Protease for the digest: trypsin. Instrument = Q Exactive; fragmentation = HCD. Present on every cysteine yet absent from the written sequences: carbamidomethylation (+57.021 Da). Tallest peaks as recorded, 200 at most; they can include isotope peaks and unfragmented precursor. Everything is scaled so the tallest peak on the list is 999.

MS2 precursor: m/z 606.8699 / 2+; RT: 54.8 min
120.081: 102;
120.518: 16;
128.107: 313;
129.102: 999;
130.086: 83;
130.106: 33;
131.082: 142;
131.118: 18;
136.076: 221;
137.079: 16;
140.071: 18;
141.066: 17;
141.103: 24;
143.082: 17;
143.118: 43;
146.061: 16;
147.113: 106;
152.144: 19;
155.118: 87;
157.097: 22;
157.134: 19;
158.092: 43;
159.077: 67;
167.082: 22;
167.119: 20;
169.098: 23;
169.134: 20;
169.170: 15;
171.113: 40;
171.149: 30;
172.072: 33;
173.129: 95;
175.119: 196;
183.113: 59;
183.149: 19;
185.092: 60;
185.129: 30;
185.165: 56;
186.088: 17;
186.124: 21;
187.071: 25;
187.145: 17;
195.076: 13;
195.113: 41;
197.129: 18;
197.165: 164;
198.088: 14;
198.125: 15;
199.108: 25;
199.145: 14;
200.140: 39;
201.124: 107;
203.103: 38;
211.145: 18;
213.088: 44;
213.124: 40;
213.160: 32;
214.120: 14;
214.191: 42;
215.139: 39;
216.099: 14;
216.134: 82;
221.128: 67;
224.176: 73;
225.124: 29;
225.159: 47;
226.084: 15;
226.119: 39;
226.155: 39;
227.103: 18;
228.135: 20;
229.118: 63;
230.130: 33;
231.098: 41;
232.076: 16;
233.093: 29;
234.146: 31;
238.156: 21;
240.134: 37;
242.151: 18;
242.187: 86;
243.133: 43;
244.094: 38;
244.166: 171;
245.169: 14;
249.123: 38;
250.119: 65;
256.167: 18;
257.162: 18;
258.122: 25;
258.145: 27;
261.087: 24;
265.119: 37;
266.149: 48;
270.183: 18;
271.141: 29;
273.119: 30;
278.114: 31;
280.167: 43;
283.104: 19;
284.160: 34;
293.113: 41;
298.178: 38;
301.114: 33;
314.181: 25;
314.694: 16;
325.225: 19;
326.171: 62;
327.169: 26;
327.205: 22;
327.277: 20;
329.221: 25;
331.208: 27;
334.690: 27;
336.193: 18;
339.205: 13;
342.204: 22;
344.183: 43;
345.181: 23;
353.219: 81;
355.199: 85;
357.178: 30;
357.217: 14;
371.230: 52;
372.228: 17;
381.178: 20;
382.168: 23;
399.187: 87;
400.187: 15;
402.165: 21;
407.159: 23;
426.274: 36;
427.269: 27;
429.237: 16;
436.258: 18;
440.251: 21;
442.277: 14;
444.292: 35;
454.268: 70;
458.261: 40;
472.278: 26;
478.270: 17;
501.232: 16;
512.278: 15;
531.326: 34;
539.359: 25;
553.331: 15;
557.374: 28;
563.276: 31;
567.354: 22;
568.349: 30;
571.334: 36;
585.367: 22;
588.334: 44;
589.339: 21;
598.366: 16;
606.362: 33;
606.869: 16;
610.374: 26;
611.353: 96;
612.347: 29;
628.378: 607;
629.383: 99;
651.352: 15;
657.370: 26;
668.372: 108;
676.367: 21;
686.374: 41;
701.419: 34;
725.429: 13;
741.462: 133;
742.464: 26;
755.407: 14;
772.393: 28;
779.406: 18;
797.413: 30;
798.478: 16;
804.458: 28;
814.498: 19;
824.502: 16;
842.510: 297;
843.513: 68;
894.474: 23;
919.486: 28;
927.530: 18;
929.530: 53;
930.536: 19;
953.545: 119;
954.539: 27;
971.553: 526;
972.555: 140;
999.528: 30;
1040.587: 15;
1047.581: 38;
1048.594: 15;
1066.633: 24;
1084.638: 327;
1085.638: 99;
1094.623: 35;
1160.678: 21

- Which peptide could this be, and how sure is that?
  * KLETLPSLGVR - 0.99

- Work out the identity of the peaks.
  m/z 158.092: y1-NH3
m/z 175.119: y1
m/z 214.191: a2
m/z 224.176: b2-H2O
m/z 225.159: b2-NH3
m/z 240.134: SLG-H2O internal
m/z 242.187: b2
m/z 257.162: y2-NH3
m/z 258.145: SLG internal
m/z 270.183: LGV internal
m/z 280.167: LPS-H2O internal
m/z 298.178: LPS internal
m/z 314.181: y3-NH3
m/z 314.694: y6²⁺
m/z 326.171: LET-H2O internal
m/z 331.208: y3
m/z 344.183: LET internal
m/z 353.219: b3-H2O
m/z 355.199: PSLG internal
m/z 357.217: SLGV internal
m/z 371.230: b3
m/z 427.269: y4-NH3
m/z 444.292: y4
m/z 454.268: b4-H2O
m/z 472.278: b4
m/z 531.326: y5
m/z 567.354: b5-H2O
m/z 585.367: b5
m/z 606.869: p²⁺
m/z 610.374: y6-H2O
m/z 611.353: y6-NH3
m/z 628.378: y6
m/z 629.383: y6 iso1
m/z 741.462: y7
m/z 742.464: y7 iso1
m/z 824.502: y8-H2O
m/z 842.510: y8
m/z 843.513: y8 iso1
m/z 953.545: y9-H2O
m/z 971.553: y9
m/z 972.555: y9 iso1
m/z 1066.633: y10-H2O
m/z 1084.638: y10
m/z 1085.638: y10 iso1
Likely also present: SANYEVVTEGNVIKDKLNNTSK/4 at m/z 606.57, with y1 147.113, b2 159.077, y2 234.146, b3 273.119, y5 563.276, y6 676.367, y7 804.458, y8 919.486, y9 1047.581